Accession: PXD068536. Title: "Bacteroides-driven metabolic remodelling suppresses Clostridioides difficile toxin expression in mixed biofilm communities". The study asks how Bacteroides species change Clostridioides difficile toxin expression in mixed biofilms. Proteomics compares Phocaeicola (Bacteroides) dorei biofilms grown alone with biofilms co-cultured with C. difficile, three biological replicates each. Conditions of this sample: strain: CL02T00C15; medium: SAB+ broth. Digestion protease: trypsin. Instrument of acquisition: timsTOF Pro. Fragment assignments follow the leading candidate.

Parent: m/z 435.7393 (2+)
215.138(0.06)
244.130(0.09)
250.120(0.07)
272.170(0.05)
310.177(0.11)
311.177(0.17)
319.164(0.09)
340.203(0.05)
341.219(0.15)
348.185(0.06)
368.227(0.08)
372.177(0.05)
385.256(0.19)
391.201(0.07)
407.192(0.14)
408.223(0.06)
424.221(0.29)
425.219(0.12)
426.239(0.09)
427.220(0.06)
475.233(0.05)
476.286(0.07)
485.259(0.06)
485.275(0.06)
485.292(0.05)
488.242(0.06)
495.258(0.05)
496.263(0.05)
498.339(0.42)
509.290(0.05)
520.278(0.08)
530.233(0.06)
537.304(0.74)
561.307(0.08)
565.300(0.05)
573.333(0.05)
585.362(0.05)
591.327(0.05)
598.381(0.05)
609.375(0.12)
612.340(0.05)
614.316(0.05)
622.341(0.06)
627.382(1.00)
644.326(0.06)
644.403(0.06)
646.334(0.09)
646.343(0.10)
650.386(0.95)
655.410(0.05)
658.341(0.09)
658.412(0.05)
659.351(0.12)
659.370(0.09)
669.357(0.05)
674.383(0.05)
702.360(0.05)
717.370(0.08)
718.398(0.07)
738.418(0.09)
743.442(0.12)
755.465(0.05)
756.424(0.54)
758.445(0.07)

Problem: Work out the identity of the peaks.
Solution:
mz,ion
310.177,y2+
424.221,y3+
537.304,y4+
650.386,y5+
561.307,b5+
407.192,y3-NH3+
520.278,y4-NH3+
341.219,internal ILN
391.201,internal LNY

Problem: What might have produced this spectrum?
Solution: GYILNYK
Confidence in the match: very high, 98%

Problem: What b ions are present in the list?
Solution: b5.

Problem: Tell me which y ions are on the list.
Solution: y2, y3, y4 and y5.

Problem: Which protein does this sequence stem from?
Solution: Small ribosomal subunit protein uS8 (rpsH, A0A076J366), residues 42 to 48.